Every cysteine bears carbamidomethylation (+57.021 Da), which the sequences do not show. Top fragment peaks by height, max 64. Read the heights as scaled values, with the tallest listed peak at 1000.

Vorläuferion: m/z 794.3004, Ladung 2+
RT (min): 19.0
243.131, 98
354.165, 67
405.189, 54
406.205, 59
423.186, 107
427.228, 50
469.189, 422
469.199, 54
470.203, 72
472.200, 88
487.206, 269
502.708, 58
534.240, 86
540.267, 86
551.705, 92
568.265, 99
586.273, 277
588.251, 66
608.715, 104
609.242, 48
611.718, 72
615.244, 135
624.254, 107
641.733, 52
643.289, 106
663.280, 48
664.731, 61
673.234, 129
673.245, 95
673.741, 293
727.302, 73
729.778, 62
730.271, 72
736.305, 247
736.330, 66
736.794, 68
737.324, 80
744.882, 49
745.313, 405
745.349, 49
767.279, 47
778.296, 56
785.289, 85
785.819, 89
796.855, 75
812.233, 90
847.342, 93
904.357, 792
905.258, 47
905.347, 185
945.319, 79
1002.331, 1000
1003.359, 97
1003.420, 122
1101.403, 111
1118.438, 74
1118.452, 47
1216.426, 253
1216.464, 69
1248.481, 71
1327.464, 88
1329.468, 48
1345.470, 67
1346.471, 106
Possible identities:
1. EIEDVGS(+79.97)DEEEEK [high, 99%]
Chemical formula: C60H95N14O34P; Monoisotopic mass: 1586.5873 Da; Bonds covered: 9 of 12; Order not fixed by the main ion series: E10-K13
What each peak is: 534.240 is y4; 663.280 is y5; 778.296 is y6; 945.319 is y7; 1002.331 is y8; 1101.403 is y9; 1216.426 is y10; 608.715 is y10^2+; 1345.470 is y11; 673.234 is y11^2+; 729.778 is y12^2+; 243.131 is b2; 487.206 is b4; 586.273 is b5; 643.289 is b6; 847.342 is y7-H3PO4; 904.357 is y8-H3PO4; 1003.420 is y9-H3PO4; 1118.452 is y10-H3PO4; 1327.464 is y11-H2O; 624.254 is y11-H3PO4^2+; 664.731 is y11-NH3^2+; 354.165 is b3-H2O; 469.189 is b4-H2O; 568.265 is b5-H2O; 745.313 is precursor-H3PO4^2+; 785.289 is precursor-H2O^2+; 1346.471 is y11 iso1

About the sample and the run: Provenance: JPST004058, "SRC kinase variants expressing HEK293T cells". The analysed material came from Homo sapiens. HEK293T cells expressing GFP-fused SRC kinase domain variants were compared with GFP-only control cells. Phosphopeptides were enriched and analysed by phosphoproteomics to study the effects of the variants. The sample was digested using trypsin.